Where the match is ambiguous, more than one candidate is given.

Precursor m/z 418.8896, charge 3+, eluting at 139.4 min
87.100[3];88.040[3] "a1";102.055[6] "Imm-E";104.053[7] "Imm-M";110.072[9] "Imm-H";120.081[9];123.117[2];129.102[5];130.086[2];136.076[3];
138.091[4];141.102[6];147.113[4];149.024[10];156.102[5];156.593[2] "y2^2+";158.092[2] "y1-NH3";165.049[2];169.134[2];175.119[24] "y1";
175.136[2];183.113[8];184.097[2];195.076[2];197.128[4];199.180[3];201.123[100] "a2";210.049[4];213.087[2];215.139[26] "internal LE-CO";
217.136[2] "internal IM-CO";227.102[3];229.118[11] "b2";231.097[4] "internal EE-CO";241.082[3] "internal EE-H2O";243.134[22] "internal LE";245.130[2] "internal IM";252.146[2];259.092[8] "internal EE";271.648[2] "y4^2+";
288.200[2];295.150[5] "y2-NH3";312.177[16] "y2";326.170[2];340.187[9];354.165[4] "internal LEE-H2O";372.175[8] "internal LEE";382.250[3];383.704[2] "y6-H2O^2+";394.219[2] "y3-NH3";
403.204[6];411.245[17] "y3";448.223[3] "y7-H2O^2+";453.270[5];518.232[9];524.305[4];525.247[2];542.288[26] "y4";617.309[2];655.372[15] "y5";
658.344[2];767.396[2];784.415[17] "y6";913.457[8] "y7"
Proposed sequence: DLLEEIMVHR - 99%
Elemental formula: C54H91N15O17S; Error: +2.5 ppm; Matched intensity: 72%; Protein: IBR domain-containing protein (CELE_Y58A7A.4, Q966A5); Protein's organism: Caenorhabditis elegans

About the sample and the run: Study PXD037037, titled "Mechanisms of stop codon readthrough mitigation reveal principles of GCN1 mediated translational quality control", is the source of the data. The study covers Caenorhabditis elegans and Homo sapiens. The protease here was trypsin. Acquisition details: instrument Q Exactive HF, fragmentation HCD.